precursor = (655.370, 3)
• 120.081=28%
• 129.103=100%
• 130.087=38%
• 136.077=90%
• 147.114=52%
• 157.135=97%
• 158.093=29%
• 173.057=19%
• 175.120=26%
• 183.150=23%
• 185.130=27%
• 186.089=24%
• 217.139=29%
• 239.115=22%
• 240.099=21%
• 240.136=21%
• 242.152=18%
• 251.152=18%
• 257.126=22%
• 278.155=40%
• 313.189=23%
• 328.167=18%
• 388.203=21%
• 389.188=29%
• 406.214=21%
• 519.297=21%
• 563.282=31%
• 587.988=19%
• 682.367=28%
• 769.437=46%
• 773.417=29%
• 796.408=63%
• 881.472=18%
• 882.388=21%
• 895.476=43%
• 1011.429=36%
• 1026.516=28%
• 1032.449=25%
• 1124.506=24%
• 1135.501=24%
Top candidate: ALQQLKQKMVNYIQMK 0.99
Modifications: none; Formula: C87H150N24O23S2; Bonds covered: 10 of 15; Source protein: Twinfilin-2 (TWF2, Q6IBS0); Location: 189-204; Species: Homo sapiens
Peak identities: y1-H2O+ at 129.10, a2+ at 157.14, imm Y at 136.08, y6+ at 796.41, y1+ at 147.11, y7+ at 895.48, y2+ at 278.16, y1-NH3+ at 130.09, y3-NH3+ at 389.19, y5+ at 682.37, y8+ at 1026.52, b2+ at 185.13, b3+ at 313.19, internal-QQ at 257.13, y3-H2O+ at 388.20, y4+ at 519.30, y3+ at 406.21, internal-LQ at 242.15

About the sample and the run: Sampled organism(s): Homo sapiens. Peptides were generated by digestion with trypsin. The fragmentation method was HCD.